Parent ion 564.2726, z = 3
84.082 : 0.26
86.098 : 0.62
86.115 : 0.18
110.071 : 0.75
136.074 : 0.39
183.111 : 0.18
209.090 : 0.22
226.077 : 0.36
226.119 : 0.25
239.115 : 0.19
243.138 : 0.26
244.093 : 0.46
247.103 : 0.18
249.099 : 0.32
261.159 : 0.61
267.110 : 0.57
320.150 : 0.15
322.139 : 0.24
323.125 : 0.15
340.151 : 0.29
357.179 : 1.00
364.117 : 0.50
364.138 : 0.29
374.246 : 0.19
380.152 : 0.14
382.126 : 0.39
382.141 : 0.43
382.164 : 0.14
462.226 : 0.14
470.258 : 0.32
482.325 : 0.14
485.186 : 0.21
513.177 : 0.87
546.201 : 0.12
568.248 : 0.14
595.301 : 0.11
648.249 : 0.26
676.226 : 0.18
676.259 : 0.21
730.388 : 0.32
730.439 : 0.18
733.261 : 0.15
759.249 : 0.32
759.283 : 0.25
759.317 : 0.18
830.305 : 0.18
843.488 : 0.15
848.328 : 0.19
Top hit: HEDMYTAINELINK [0.90]
Calculated mass: 1689.8032 Da | Intensity explained: 51% | Bond coverage: 6 of 13 | From protein: Ribosome-associated factor Y (yfiA, P0AD51) | Organism: Escherichia coli | Neutral mass: 1689.796 Da
Annotation: internal INE at 357.179, b4 at 513.177, immonium H at 110.071, immonium L/I at 86.098, y2 at 261.159, b2 at 267.110, b3 at 382.141, immonium Y at 136.074, b2-H2O at 249.099, immonium K-NH3 at 84.082, b6-H2O at 759.283, a4 at 485.186, y3 at 374.246, a2 at 239.115, b7 at 848.328, b7-H2O at 830.305, y7 at 843.488, b6-H2O²⁺ at 380.152

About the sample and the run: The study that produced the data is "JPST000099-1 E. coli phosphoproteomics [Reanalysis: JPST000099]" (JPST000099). Species: Escherichia coli. Sample conditions: extract: phosphopeptide enrichment. The digesting enzyme was trypsin. Acquisition instrument: TripleTOF 5600.